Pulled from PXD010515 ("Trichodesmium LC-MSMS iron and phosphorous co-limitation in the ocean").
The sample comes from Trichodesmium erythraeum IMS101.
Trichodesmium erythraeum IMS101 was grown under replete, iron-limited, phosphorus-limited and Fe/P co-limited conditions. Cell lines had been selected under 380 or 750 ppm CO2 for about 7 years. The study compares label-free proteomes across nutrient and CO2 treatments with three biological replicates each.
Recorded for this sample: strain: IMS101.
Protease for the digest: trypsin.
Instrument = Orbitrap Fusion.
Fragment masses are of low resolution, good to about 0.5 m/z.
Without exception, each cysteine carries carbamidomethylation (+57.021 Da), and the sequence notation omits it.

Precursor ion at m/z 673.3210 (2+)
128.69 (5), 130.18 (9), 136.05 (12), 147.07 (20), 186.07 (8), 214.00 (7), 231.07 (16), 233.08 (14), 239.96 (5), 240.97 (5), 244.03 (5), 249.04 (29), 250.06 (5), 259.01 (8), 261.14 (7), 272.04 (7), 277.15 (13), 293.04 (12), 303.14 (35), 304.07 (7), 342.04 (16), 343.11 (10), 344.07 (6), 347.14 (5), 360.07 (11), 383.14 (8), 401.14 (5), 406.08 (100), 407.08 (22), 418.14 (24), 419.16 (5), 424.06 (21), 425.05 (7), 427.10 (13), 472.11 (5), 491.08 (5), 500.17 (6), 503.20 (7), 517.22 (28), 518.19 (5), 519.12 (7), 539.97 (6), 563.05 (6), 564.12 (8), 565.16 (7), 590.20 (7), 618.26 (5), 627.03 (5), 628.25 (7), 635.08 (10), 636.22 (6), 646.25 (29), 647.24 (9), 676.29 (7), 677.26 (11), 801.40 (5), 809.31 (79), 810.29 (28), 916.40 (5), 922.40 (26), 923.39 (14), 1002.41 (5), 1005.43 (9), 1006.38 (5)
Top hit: EFM(ox)IYEVDGVK
Probability correct: 99%
Modified residues: oxidation on M3 | Molecular formula: C61H92N12O20S | Calculated mass: 1344.6272 Da | Precursor error: +0.2 ppm | Share of listed intensity explained: 64% | Bonds covered: 8 of 10 | Observed mass: 1344.627 Da | Order taken from the database: E1-F2, G9-V10
Annotated peaks: imm Y = 136.05, y1 = 147.07, a2 = 249.04, b2-18 = 259.01, b2 = 277.15, y3 = 303.14, y4-17 = 401.14, b3-18 = 406.08, b3-18 iso1 = 407.08, y4 = 418.14, y4 iso1 = 419.16, b3 = 424.06, b3 iso1 = 425.05, y5-17 = 500.17, y5 = 517.22, y5 iso1 = 518.19, b4-18 = 519.12, y6-18 = 628.25, y6 = 646.25, y6 iso1 = 647.24, y7 = 809.31, y7 iso1 = 810.29, y8 = 922.40, y8 iso1 = 923.39